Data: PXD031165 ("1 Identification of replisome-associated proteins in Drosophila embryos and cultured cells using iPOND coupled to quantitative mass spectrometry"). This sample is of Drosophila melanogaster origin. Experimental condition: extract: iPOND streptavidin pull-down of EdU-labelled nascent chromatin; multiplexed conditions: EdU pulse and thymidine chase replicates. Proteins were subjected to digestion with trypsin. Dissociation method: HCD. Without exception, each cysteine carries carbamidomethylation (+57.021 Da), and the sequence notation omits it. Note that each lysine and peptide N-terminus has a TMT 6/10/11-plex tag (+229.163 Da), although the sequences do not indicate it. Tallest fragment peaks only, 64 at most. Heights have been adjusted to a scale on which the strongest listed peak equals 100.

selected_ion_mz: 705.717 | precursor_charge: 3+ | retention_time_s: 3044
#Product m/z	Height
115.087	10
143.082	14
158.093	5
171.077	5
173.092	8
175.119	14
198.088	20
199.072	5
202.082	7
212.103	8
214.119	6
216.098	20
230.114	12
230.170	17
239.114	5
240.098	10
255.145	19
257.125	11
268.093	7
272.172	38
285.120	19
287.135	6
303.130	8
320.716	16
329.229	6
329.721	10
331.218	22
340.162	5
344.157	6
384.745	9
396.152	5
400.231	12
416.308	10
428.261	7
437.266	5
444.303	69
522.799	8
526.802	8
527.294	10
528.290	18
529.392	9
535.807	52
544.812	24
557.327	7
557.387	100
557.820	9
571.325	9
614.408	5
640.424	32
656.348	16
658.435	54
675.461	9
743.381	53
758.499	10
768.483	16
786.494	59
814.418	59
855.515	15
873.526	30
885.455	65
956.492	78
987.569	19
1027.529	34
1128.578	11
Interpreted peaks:
y1 +R	175.12
y2 +P	272.17
y3 +Q	400.23
y4 +Q	528.29
y5 +Q	656.35
y6 +S	743.38
y7 +A	814.42
y8 +A	885.46
y9 +A	956.49
y10 +A	1027.53
y11 +T	1128.58
b1 +T	331.22
b2 +I	444.30
b3 +I	557.39
b4 +T	658.44
b5 +Q	786.49
b6 +S	873.53
b7 +N	987.57
y1-NH3	158.09
y2-NH3	255.15
b4-H2O	640.42
b5-H2O	768.48
b6-H2O	855.52
a2	416.31
a3	529.39
a5	758.50
internal AA-CO	115.09
internal AA	143.08
internal TA	173.09
internal QS-H2O	198.09
internal SN	202.08
internal TQ-H2O	212.10
internal AAA	214.12
internal QS	216.10
internal TQ	230.11
internal QQ	257.13
internal SNT-H2O	285.12
internal NTA	287.14
internal SNT	303.13
internal SQQ	344.16
tag ion	230.17
Likeliest peptide: TIITQSNTAAAASQQQPR (prob. 0.99)
Formula: C85[13C]4H152N27[15N]O31 | Calculated mass: 2114.1283 Da | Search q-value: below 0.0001 | Protein: Negative elongation factor A (Nelf-A, Q86NP2) | Species: Drosophila melanogaster | Neutral mass: 2114.129 Da | Order taken from the database: none